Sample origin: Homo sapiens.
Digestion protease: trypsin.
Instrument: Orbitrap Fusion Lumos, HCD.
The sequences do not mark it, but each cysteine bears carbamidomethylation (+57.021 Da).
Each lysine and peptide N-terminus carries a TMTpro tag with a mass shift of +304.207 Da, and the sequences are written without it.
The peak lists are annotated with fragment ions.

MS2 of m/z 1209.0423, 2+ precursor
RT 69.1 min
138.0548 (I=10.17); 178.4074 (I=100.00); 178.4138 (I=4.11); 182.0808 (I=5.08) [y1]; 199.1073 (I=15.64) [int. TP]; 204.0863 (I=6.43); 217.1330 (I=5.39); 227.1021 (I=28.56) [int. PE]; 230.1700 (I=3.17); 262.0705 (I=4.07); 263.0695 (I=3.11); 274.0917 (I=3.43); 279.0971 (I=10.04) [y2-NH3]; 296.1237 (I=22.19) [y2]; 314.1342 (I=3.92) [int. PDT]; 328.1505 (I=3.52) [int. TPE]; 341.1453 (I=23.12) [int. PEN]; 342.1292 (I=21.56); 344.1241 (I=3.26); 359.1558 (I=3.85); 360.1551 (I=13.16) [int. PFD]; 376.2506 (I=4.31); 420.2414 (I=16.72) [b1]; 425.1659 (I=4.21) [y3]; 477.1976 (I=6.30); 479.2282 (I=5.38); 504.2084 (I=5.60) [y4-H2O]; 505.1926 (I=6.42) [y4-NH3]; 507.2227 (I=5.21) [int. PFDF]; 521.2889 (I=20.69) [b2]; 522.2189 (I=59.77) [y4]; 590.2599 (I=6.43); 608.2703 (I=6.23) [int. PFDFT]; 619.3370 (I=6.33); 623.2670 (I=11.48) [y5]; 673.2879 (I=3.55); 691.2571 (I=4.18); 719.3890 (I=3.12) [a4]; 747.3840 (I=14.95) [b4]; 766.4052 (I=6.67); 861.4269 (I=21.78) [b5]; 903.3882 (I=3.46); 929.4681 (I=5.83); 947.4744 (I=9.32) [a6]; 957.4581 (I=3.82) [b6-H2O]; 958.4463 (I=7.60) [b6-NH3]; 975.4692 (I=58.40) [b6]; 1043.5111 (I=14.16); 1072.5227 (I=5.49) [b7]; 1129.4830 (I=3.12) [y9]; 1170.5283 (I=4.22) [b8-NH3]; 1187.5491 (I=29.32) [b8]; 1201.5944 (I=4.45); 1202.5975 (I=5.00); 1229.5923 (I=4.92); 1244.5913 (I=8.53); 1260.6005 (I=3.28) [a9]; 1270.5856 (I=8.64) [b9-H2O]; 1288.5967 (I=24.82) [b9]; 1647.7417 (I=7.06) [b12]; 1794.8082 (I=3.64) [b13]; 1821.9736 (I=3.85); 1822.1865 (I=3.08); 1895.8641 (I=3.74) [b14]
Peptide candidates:
#1 DTPENNPDTPFDFTPENY | 0.99
Mods: only the fixed ones
Molecular formula: C101[13C]7H150N22[15N]2O39
Precursor mass error: +1.4 ppm
Backbone bonds with an ion: 14 of 17
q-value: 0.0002
Species: Homo sapiens
Observed mass: 2416.070 Da
Stretches of unproven order: P3-E4, P10-D12